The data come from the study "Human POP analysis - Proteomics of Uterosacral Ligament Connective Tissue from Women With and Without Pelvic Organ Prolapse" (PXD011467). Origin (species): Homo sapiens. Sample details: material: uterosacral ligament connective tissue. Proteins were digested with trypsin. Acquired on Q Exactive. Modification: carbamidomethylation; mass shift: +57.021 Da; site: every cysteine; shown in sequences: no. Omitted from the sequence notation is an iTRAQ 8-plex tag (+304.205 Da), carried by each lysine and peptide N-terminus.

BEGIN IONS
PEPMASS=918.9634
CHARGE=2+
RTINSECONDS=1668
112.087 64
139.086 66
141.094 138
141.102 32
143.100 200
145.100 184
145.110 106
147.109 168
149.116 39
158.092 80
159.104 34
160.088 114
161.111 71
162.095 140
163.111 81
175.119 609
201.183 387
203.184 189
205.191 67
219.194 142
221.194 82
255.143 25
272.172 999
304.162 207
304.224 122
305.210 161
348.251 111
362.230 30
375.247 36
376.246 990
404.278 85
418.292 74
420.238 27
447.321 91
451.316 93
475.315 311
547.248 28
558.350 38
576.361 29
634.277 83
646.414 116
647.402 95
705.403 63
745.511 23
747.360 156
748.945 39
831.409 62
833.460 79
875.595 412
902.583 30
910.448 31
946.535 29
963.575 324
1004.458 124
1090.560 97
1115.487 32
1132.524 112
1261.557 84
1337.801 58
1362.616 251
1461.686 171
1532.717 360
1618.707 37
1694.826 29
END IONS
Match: AVTEQGAELSNEER
Confidence in the match: secure
Matched intensity: 43%
Bond coverage: 10 of 13
From protein: 14-3-3 protein theta (YWHAQ, P27348)
Protein positions: 28-41
Protein's organism: Homo sapiens
Neutral mass: 1835.912 Da
Residues the ladder does not order: G6-E8, N11-E12
Fragment annotation: 112.087 immonium R-NH3, 158.092 y1-NH3, 175.119 y1, 304.162 y2, 305.210 whole tag, 348.251 a1, 376.246 b1, 447.321 a2, 475.315 b2, 547.248 y4, 558.350 b3-H2O, 576.361 b3, 634.277 y5, 705.403 b4, 747.360 y6, 833.460 b5, 910.448 prec-NH3++, 1004.458 y9, 1090.560 b8, 1115.487 y10-NH3, 1132.524 y10, 1261.557 y11, 1362.616 y12, 1461.686 y13